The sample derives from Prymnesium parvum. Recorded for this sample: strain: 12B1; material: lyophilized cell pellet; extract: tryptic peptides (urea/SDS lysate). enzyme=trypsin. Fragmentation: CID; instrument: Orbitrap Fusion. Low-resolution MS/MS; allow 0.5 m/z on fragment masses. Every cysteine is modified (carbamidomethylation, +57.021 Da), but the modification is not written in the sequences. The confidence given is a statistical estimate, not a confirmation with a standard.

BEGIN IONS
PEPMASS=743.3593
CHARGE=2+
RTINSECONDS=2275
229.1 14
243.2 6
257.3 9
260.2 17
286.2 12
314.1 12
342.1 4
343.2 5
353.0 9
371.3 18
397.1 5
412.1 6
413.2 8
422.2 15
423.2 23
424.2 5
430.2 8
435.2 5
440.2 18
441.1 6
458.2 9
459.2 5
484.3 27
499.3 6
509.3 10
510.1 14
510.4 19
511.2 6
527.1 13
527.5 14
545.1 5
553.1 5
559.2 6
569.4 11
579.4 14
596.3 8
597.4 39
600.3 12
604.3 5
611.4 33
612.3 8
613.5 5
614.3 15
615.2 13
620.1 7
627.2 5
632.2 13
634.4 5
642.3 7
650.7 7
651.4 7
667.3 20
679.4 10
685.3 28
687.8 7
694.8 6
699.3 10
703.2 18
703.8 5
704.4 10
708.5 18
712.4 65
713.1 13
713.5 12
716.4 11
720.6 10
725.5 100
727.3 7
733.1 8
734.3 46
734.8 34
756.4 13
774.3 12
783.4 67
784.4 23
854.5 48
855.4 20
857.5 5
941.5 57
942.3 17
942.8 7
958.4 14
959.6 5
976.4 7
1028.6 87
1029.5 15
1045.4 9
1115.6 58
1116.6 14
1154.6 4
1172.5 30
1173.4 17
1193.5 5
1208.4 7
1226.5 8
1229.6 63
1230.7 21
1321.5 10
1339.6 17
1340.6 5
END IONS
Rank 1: AGGAGGSSSAATTSYIK
Match probability: 0.99
Other candidates: none close
Mods: none; Elemental formula: C61H100N18O25; Monoisotopic mass: 1484.7107 Da; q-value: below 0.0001; Species: Prymnesium parvum; Precursor neutral mass: 1484.704 Da; Order not shown by the fragments: A1-G2, G3-A4
Fragment ions: 229.1 is a4, 243.2 is y2-17, 257.3 is b4, 260.2 is y2, 286.2 is a5, 314.1 is b5, 343.2 is a6, 371.3 is b6, 423.2 is y3, 424.2 is y3 13C, 430.2 is a7, 440.2 is b7-18, 441.1 is b7-18 13C, 458.2 is b7, 510.4 is y4, 511.2 is y4 13C, 527.1 is b8-18, 545.1 is b8, 604.3 is a9, 611.4 is y5, 612.3 is y5 13C, 614.3 is b9-18, 632.2 is b9, 679.4 is y15^2, 685.3 is b10-18, 703.2 is b10, 712.4 is y6, 734.3 is precursor-18^2, 756.4 is b11-18, 774.3 is b11, 783.4 is y7, 784.4 is y7 13C, 854.5 is y8, 855.4 is y8 13C, 857.5 is b12-18, 941.5 is y9, 942.3 is y9 13C, 958.4 is b13-18, 959.6 is b13-18 13C, 976.4 is b13, 1028.6 is y10, 1029.5 is y10 13C, 1115.6 is y11, 1116.6 is y11 13C, 1154.6 is y12-18, 1172.5 is y12, 1173.4 is y12 13C, 1208.4 is b15-18, 1226.5 is b15, 1229.6 is y13, 1230.7 is y13 13C, 1339.6 is b16